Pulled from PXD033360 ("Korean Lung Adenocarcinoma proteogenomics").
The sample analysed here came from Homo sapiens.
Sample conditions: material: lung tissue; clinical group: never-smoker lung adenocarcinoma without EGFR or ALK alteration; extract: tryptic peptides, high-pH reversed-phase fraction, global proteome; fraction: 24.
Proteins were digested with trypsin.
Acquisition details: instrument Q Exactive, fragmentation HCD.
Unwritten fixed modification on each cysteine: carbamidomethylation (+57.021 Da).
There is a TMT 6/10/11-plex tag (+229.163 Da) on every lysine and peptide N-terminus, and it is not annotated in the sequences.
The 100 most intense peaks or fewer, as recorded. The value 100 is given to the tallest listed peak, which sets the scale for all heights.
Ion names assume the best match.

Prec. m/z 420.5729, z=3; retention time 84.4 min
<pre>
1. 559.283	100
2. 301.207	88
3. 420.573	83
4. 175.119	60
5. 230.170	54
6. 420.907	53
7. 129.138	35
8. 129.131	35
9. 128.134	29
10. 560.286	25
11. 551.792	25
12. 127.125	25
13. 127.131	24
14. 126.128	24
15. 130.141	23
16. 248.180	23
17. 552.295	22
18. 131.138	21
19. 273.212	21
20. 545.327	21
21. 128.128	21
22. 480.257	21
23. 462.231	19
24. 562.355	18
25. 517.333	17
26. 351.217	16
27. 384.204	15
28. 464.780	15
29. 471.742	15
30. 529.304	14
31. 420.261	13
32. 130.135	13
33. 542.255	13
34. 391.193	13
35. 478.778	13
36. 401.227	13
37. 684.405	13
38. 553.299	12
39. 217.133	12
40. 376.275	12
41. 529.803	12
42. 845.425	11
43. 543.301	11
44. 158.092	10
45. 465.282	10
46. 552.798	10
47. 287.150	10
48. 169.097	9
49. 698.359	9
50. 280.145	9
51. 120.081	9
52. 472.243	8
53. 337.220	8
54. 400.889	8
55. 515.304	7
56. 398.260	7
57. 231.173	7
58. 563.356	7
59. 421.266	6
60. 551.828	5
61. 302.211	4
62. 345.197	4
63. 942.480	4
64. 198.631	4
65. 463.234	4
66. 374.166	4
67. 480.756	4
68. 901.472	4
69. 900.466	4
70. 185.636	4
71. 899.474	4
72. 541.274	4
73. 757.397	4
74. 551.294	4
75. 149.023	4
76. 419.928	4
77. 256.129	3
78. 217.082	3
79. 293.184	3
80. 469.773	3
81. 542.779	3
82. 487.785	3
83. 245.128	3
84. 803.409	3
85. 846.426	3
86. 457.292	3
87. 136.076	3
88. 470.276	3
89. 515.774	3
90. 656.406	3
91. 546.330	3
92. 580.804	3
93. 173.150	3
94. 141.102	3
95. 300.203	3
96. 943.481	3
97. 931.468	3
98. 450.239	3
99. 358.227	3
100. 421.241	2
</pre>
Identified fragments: 120.081 -> immonium F, 126.128 -> reporter, 127.125 -> reporter, 127.131 -> reporter, 128.128 -> reporter, 128.134 -> reporter, 129.131 -> reporter, 129.138 -> reporter, 130.135 -> reporter, 130.141 -> reporter, 131.138 -> reporter, 141.102 -> internal PA-CO, 158.092 -> y1-NH3, 169.097 -> internal PA, 175.119 -> y1, 217.082 -> internal SE, 217.133 -> internal PF-CO, 230.170 -> intact tag, 231.173 -> intact tag isotope, 245.128 -> internal PF, 256.129 -> internal PAS, 273.212 -> a1, 280.145 -> y5++, 301.207 -> b1, 302.211 -> b1 isotope, 351.217 -> b4++, 374.166 -> y3-NH3, 391.193 -> y3, 398.260 -> b2, 401.227 -> internal PFR, 420.573 -> precursor+++, 420.907 -> precursor+++ isotope, 421.241 -> precursor+++ 2nd isotope, 462.231 -> y4, 463.234 -> y4 isotope, 469.773 -> b7-H2O++, 470.276 -> b7-H2O++ isotope, 471.742 -> y8-NH3++, 472.243 -> y8-NH3++ isotope, 478.778 -> b7++, 480.257 -> y8++, 480.756 -> y8++ isotope, 517.333 -> a3, 541.274 -> y5-H2O, 542.255 -> y5-NH3, 543.301 -> b8++, 545.327 -> b3, 546.330 -> b3 isotope, 559.283 -> y5, 560.286 -> y5 isotope, 684.405 -> b4-NH3, 698.359 -> y6-NH3, 845.425 -> y7-NH3, 846.426 -> y7-NH3 isotope, 942.480 -> y8-NH3, 943.481 -> y8-NH3 isotope
Peptide candidates:
- APFRPASER (99%)
Precursor error: -1.3 ppm; Explained intensity: 76%; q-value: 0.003; Source protein: 182 kDa tankyrase-1-binding protein (TNKS1BP1, Q9C0C2); Location: 147-155; Observed mass: 1258.697 Da; Stretches of unproven order: none